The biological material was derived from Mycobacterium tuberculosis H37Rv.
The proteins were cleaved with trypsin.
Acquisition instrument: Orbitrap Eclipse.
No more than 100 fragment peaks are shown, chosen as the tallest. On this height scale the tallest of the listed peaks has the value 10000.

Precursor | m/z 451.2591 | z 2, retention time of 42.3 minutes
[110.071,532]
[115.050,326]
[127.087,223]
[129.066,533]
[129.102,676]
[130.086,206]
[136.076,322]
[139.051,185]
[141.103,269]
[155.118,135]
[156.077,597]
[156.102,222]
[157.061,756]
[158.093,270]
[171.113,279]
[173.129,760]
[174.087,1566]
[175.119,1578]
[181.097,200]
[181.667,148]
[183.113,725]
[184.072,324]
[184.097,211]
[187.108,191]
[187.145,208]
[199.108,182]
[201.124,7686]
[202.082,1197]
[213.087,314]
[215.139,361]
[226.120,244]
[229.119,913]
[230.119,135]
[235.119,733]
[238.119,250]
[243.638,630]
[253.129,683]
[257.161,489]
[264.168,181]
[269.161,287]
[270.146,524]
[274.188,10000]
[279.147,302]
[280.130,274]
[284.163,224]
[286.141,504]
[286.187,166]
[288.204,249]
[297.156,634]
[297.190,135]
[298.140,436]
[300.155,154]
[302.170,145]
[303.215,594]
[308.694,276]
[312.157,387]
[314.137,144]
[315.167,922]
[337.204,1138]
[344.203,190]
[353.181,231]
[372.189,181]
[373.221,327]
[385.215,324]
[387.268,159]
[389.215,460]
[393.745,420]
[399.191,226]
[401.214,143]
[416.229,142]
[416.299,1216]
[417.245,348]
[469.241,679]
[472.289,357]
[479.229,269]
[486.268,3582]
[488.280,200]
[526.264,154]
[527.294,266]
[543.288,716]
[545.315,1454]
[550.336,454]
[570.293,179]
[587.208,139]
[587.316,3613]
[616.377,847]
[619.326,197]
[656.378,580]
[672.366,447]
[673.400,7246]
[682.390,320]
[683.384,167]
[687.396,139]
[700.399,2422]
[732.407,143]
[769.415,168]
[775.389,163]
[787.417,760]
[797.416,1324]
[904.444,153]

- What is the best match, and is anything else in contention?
  DLGAELRK
Chance of being right: 95%

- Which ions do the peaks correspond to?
  129.102 = y1-H2O, 130.086 = y1-NH3, 201.124 = a2, 229.119 = b2, 264.168 = y4-H2O(2+), 286.141 = b3, 286.187 = y2-NH3, 303.215 = y2, 308.694 = y5(2+), 337.204 = y6(2+), 393.745 = y7(2+), 416.299 = y3, 616.377 = y5, 656.378 = y6-NH3, 673.400 = y6
Likely co-fragmented peptide: NSLTPDVR, 2+, precursor 451.24. Ions: 175.119 = y1, 202.082 = b2, 274.188 = y2, 315.167 = b3, 389.215 = y3, 486.268 = y4, 587.316 = y5, 700.399 = y6